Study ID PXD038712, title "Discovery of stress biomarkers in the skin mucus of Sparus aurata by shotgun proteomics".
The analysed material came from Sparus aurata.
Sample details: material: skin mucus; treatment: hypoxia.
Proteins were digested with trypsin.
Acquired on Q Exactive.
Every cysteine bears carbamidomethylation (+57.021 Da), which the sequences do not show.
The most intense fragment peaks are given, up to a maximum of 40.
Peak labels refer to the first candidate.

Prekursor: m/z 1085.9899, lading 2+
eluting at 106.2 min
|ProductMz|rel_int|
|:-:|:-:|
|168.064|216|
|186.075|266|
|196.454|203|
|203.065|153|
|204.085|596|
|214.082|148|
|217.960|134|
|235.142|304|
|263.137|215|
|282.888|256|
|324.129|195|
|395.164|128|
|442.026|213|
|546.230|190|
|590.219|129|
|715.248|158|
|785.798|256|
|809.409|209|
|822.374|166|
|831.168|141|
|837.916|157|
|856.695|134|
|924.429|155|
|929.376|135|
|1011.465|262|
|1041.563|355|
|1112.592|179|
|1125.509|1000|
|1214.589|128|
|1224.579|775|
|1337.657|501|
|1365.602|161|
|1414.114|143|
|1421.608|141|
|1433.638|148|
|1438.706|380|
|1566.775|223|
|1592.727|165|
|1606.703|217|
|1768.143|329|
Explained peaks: b2 203.065, b7-H2O 715.248, y7 809.409, y8 924.429, b9-H2O 929.376, y9 1011.465, y10 1125.509, y11 1224.579, y12 1337.657, y13 1438.706, y14 1566.775
Best candidate: SDEDGTQTLVNSDEFSGLTR
How sure: fairly confident
Alternatives: none
PTMs: none | Calculated monoisotopic mass: 2169.9662 Da | Precursor mass error: -0.4 ppm | Share of listed intensity explained: 40% | Protein: leucine--tRNA ligase (LARS2, A0A671WA09) | Organism: Sparus aurata | Order not fixed by the main ion series: S1-D2, E3-T6, E14-R20